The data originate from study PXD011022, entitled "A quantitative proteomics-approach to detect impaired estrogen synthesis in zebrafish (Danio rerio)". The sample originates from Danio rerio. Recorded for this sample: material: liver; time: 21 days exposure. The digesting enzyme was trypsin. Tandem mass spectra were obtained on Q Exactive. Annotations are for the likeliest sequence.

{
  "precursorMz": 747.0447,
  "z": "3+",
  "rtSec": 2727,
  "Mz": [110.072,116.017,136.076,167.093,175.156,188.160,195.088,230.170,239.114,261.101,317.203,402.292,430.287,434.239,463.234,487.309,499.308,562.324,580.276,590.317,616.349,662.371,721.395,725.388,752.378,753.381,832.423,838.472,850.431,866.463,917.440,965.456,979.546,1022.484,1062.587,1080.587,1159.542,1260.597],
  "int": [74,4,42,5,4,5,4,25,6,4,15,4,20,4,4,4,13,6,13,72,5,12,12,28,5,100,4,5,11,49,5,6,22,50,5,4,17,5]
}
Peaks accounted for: y4 (721.395); y5 +E (850.431); y6 +D (965.456); y7 +G (1022.484); y8 +H (1159.542); y8^2 (580.276); y9 +T (1260.597); b1 +[+229.1629]-S (317.203); b2 +L (430.287); b3 +C[+57.0215] (590.317); b4 +Y (753.381); b5 +I (866.463); b6 +I (979.546); b7 +T (1080.587); y5-H2O (832.423); b7-H2O (1062.587); a2 (402.292); a3 (562.324); a4 (725.388); a5 (838.472); internal HG-CO (167.093); internal HG (195.088); internal TH (239.114); internal EK[+229.1629] (487.309); internal EK[+229.1629]E (616.349); imm H (110.072); imm Y (136.076); cleaved tag (230.170)
Proposed peptide: [+229.1629]-SLC[+57.0215]YIITHGDEK[+229.1629]EES - high
Error: -5.4 ppm
Protein: Myosin light chain 2 Mlc2a (myl7, Q801M3)
Protein positions: 158-172
Taxon: Danio rerio
Precursor neutral mass: 2238.112 Da